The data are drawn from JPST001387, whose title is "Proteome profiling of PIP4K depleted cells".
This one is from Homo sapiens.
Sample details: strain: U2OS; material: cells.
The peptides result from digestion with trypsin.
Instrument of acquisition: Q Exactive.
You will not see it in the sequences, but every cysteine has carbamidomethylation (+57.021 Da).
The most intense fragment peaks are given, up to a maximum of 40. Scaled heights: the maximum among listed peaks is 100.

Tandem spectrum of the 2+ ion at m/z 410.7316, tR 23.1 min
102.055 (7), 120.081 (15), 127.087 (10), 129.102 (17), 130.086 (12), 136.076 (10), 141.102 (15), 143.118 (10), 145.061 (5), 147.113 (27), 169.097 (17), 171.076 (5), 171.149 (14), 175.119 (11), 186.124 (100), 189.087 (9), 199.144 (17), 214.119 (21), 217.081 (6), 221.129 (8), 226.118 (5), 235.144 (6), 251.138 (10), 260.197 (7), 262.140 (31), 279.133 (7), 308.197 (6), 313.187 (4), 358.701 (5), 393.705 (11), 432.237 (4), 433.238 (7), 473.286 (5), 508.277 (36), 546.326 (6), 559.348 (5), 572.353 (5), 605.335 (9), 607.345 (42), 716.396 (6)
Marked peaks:
- 147.113: y1+
- 262.140: y2+
- 508.277: y4+
- 607.345: y5+
- 214.119: b2+
- 313.187: b3+
- 129.102: y1-H2O+
- 130.086: y1-NH3+
- 186.124: a2+
- 171.149: int VV-CO
- 199.144: int VV
- 120.081: imm(F)
Best match: NVVVFDK
P(correct): 98%
Competing matches: -
Chemical formula: C38H61N9O11
Theoretical neutral mass: 819.4491 Da
Error: -0.5 ppm
Neutral mass: 819.449 Da
Residues whose order the peaks leave open: N1-V2, V4-F5